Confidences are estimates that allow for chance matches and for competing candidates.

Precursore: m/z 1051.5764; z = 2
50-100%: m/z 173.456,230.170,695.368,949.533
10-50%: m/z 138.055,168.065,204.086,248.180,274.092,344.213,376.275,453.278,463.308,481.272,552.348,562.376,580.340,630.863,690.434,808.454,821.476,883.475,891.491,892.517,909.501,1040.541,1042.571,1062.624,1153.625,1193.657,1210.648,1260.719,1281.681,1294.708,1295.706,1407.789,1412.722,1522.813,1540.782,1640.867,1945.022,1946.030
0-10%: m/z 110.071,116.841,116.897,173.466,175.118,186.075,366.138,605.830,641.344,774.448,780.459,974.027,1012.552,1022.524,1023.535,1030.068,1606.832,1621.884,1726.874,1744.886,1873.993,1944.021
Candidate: [TMT6plex]-GGHVDLTMLGAMQVSK[TMT6plex] (prob. 99%)
Modified residues: a TMT 6/10/11-plex tag on the N-terminus and a TMT 6/10/11-plex tag on K16; Molecular formula: C85[13C]8H158N22[15N]2O26S2; Error: -2.2 ppm; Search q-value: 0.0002; Protein match: Succinyl-CoA:3-ketoacid coenzyme A transferase 1, mitochondrial (OXCT1, P55809); Location: 391-406; Precursor neutral mass: 2101.138 Da; Stretches of unproven order: G1-G2
Fragment matches:
  376.28 y1
  463.31 y2
  562.38 y3
  690.43 y4
  821.48 y5
  892.52 y6
  949.53 y7
  1062.62 y8
  1193.66 y9
  1294.71 y10
  1407.79 y11
  1522.81 y12
  1621.88 y13
  344.21 b2
  481.27 b3
  580.34 b4
  695.37 b5
  808.45 b6
  909.50 b7
  1040.54 b8
  1153.63 b9
  1210.65 b10
  605.83 b10++
  1281.68 b11
  641.34 b11++
  1412.72 b12
  1540.78 b13
  1726.87 b15
  891.49 b7-H2O
  1022.52 b8-H2O
  453.28 a3
  552.35 a4
  780.46 a6
  1012.55 a8
  1042.57 prec-H2O++
  110.07 Imm-H
  230.17 cleaved tag
  1023.54 b8-H2O isotope
  1295.71 y10 isotope

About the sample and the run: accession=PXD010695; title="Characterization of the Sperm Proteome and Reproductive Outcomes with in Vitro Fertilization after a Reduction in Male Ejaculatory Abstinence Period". This sample is of Homo sapiens origin. The study asks why semen from a short ejaculatory abstinence gives better sperm quality and IVF outcomes. Normal men gave a semen sample after 3–7 days of abstinence and a second one after 1–3 hours, and sperm proteomes and protein lysine modifications were compared between the two abstinence periods. The sample: material: sperm from semen; clinical group: normal. Peptides were produced with trypsin as the protease. Mass spectrometer: Orbitrap Fusion. Fragmentation method: HCD.